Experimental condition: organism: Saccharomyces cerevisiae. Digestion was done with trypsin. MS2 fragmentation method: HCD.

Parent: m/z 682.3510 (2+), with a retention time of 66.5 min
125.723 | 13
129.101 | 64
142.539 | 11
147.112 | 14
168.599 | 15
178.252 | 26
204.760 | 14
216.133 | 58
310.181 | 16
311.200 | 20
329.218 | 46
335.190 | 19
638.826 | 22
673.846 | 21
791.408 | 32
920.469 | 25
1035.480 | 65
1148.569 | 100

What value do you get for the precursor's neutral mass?
1362.687 Da = 2 × (m/z − 1.00728).

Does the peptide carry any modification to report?
No, there is none to report.

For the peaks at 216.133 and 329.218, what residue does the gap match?
The peaks are 113.085 apart, matching leucine or isoleucine (L/I) with residue mass 113.084.

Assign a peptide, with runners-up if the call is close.
SKLDELEVDSTK
P(correct): 99%

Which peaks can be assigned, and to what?
y1 (147.112) | y3 (335.190) | y7 (791.408) | y8 (920.469) | y9 (1035.480) | y10 (1148.569) | y11^2 (638.826) | b2 (216.133) | b3 (329.218) | y1-H2O (129.101) | parent-NH3^2 (673.846)